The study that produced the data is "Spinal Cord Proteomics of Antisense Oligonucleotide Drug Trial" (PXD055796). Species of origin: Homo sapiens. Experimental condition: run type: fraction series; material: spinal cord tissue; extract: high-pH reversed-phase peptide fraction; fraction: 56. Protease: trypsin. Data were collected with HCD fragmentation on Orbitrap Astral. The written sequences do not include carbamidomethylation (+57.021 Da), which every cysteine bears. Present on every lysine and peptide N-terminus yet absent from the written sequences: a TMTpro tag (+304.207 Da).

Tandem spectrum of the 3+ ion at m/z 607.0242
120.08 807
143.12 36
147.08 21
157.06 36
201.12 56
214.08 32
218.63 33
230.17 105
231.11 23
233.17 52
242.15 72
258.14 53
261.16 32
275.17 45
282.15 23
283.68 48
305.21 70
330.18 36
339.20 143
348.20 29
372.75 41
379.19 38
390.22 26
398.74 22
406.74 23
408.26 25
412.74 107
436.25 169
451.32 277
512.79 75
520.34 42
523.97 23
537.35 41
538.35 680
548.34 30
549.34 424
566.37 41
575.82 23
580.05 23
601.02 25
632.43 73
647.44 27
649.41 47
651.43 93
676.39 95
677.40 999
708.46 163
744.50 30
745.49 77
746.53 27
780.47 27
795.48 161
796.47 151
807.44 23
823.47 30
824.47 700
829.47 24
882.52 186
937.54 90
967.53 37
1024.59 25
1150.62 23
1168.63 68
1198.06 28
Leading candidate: MLQFISSGLSK (confidence 99%)
Modified residues: only the fixed ones; Calculated monoisotopic mass: 1818.0570 Da; Matched intensity: 77%; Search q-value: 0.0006; Taxon: Homo sapiens; Precursor neutral mass: 1818.051 Da
Peak identities: 677.40 b(3), 120.08 imm F, 824.47 b(4), 538.35 y(2), 549.34 b(2), 451.32 y(1), 882.52 y(6), 436.25 b(1), 708.46 y(4), 795.48 y(5), 796.47 a(4), 651.43 y(3), 937.54 b(5), 242.15 internal-LQ, 305.21 tag ion, 1168.63 b(8), 201.12 internal-IS, 258.14 internal-SGL, 649.41 a(3), 520.34 y(2)-18, 261.16 internal-FI, 408.26 a(1), 601.02 precursor-18^3+, 1024.59 b(6), 1150.62 b(8)-18, 807.44 b(4)-17